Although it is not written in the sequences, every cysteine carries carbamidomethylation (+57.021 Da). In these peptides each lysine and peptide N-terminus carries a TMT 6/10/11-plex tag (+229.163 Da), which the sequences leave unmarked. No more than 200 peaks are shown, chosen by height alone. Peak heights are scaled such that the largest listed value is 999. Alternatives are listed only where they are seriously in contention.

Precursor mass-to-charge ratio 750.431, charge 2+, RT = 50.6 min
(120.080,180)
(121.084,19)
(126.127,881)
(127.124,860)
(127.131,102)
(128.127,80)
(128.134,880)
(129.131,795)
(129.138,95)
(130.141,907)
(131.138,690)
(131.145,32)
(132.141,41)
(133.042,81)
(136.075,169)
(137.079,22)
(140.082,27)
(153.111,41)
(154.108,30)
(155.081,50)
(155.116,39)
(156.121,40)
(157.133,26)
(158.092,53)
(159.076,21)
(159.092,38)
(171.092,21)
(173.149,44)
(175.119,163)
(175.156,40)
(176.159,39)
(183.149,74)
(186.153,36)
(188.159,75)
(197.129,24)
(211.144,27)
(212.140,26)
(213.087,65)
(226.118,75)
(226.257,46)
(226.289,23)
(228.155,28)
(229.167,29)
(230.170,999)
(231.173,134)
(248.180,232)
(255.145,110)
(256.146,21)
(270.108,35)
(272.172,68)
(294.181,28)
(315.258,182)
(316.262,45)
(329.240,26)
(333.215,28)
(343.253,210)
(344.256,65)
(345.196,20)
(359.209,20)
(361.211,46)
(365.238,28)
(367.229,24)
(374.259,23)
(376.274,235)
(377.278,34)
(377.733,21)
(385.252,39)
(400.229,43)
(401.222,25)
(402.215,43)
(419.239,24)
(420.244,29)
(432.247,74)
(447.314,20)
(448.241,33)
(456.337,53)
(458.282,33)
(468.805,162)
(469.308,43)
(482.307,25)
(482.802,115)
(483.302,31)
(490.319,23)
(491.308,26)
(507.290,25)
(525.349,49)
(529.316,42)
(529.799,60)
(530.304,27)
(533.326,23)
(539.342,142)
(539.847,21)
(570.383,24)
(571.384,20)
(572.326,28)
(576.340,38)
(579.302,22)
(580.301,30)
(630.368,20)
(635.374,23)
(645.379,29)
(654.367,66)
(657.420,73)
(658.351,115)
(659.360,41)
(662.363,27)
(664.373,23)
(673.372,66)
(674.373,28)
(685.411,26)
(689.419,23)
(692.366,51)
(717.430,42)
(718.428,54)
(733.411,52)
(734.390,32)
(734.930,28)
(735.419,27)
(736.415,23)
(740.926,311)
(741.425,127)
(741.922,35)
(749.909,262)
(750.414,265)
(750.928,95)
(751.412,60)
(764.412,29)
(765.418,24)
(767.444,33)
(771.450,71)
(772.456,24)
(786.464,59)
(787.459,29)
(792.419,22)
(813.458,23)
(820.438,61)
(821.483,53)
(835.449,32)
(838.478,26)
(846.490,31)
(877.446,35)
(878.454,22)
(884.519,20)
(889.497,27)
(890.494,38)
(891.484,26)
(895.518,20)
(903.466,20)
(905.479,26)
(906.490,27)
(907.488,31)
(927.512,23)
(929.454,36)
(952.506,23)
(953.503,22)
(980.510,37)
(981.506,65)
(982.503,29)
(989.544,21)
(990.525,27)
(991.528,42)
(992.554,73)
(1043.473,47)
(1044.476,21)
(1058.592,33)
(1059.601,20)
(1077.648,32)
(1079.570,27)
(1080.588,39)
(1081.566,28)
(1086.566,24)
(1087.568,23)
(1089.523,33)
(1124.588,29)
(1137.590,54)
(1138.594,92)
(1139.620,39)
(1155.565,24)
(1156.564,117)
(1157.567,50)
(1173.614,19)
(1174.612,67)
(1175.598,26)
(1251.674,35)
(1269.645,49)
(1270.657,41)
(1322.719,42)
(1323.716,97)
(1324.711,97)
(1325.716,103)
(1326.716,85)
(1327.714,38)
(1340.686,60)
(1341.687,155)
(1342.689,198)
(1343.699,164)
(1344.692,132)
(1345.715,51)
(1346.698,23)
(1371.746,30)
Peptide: MSLTAIYDK
Match confidence: 90%
PTMs: only the fixed ones | Theoretical neutral mass: 1498.8471 Da | Intensity explained: 45% | Cleavages seen: 7 of 8 | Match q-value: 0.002 | Protein: Very large A-kinase anchor protein (CRYBG3, Q68DQ2) | Organism: Homo sapiens | Residues whose order the peaks leave open: L3-T4
Interpreted peaks: 376.274 (y1), 491.308 (y2), 654.367 (y3), 767.444 (y4), 838.478 (y5), 361.211 (b1), 448.241 (b2), 662.363 (b4), 733.411 (b5), 846.490 (b6), 1124.588 (b8), 991.528 (b7-18), 333.215 (a1), 420.244 (a2), 533.326 (a3), 136.075 (Y immonium), 230.170 (intact tag), 126.127 (reporter), 127.124 (reporter), 127.131 (reporter), 128.127 (reporter), 128.134 (reporter), 129.131 (reporter), 129.138 (reporter), 130.141 (reporter), 131.138 (reporter), 131.145 (reporter), 132.141 (reporter 13C), 137.079 (Y immonium 13C), 231.173 (intact tag 13C), 377.278 (y1 13C)

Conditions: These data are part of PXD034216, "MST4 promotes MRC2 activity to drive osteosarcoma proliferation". The sample comes from Homo sapiens. Sample details: strain: SaOS-2; material: osteosarcoma cells; tmt mix: MST4 overexpression and empty vector control, three replicates each. Digestion of the proteins employed trypsin. Data were collected with HCD fragmentation on Orbitrap Fusion.